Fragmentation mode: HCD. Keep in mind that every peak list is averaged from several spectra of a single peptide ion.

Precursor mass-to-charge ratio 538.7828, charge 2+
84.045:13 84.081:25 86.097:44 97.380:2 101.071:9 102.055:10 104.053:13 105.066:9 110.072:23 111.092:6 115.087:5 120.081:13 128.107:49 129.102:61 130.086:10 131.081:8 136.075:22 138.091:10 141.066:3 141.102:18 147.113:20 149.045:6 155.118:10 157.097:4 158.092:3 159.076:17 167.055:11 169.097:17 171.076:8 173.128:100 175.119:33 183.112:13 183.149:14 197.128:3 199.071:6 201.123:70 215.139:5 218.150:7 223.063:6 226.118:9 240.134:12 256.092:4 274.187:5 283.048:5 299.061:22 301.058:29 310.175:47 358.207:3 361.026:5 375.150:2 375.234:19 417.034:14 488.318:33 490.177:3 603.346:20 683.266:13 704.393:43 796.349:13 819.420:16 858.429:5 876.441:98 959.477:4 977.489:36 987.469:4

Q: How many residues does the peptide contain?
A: It contains 10 residues.

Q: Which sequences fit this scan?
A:
- VTGDTDITVR (99%)

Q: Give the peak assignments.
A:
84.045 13 none
84.081 25 none
86.097 44 immonium L/I
97.380 2 none
101.071 9 none
102.055 10 none
104.053 13 none
105.066 9 none
110.072 23 none
111.092 6 none
115.087 5 none
120.081 13 none
128.107 49 none
129.102 61 none
130.086 10 none
131.081 8 int TG-28
136.075 22 none
138.091 10 none
141.066 3 int TG-18
141.102 18 none
147.113 20 none
149.045 6 none
155.118 10 none
157.097 4 none
158.092 3 y1-17
159.076 17 int TG
167.055 11 none
169.097 17 none
171.076 8 none
173.128 100 a2
175.119 33 y1
183.112 13 b2-18
183.149 14 none
197.128 3 int IT-18
199.071 6 none
201.123 70 b2
215.139 5 int IT
218.150 7 none
223.063 6 none
226.118 9 none
240.134 12 b3-18
256.092 4 none
274.187 5 y2
283.048 5 none
299.061 22 none
301.058 29 none
310.175 47 none
358.207 3 y3-17
361.026 5 none
375.150 2 int TGDT
375.234 19 y3
417.034 14 none
488.318 33 y4
490.177 3 none
603.346 20 y5
683.266 13 none
704.393 43 y6
796.349 13 none
819.420 16 y7
858.429 5 y8-18
876.441 98 y8
959.477 4 y9-18
977.489 36 y9
987.469 4 none

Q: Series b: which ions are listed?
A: b2.

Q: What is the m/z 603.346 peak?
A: The peak at m/z 603.346 is the ion y5, which here means the last 5 residues (DITVR), charge 1+.